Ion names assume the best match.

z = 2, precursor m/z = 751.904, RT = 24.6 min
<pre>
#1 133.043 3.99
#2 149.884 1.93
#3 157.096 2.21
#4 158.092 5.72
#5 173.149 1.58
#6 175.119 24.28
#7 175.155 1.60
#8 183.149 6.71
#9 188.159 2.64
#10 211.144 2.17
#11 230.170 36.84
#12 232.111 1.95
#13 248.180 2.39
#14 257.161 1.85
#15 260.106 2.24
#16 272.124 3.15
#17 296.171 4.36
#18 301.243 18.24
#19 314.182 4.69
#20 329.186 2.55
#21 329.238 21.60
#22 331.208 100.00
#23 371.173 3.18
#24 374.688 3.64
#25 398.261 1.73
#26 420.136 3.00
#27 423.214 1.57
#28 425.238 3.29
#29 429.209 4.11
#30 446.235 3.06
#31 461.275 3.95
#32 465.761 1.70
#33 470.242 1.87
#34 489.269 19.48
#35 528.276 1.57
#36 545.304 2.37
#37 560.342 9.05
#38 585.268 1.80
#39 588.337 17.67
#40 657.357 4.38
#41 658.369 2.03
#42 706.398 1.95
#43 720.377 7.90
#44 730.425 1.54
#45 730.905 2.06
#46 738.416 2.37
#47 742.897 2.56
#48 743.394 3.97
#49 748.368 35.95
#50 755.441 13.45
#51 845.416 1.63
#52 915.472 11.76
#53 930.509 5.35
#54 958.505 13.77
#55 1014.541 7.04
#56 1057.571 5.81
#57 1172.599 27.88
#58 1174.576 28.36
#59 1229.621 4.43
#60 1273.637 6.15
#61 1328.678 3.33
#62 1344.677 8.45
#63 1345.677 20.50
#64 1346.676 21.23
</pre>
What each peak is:
y1 +R	175.119
y3 +GV	331.208
y4 +D	446.235
y5 +V	545.304
y7 +PI	755.441
y8 +C(cam)	915.472
y9 +V	1014.541
y10 +C(cam)	1174.576
b1 +(tmt)-V	329.238
b2 +C(cam)	489.269
b3 +V	588.337
b4 +C(cam)	748.368
b5 +P	845.416
b6 +I	958.505
b7 +V	1057.571
b8 +D	1172.599
b9 +G	1229.621
b10 +V	1328.678
y1-NH3	158.092
y2-NH3	257.161
y3-NH3	314.182
y4-NH3	429.209
y5-NH3	528.276
y7-NH3	738.416
a1	301.243
a2	461.275
a3	560.342
a4	720.377
a6	930.509
p-H2O^2	742.897
p-NH3^2	743.394
internal GV	157.096
internal PI-CO	183.149
internal PI	211.144
internal C(cam)V-CO	232.111
internal C(cam)V	260.106
internal VDG	272.124
internal C(cam)PI	371.173
internal C(cam)VC(cam)	420.136
internal PIVD	425.238
internal VC(cam)PI	470.242
Imm-C(cam)	133.043
whole tag	230.170
Potential peptides:
- (tmt)-VC(cam)VC(cam)PIVDGVR, very high
Matched intensity: 83% | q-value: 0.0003

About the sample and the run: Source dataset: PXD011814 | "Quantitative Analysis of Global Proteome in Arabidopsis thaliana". The sample was obtained from Arabidopsis thaliana. The sample: material: seedling. The proteins underwent trypsin digestion. Note that the data were acquired on Q Exactive with HCD fragmentation.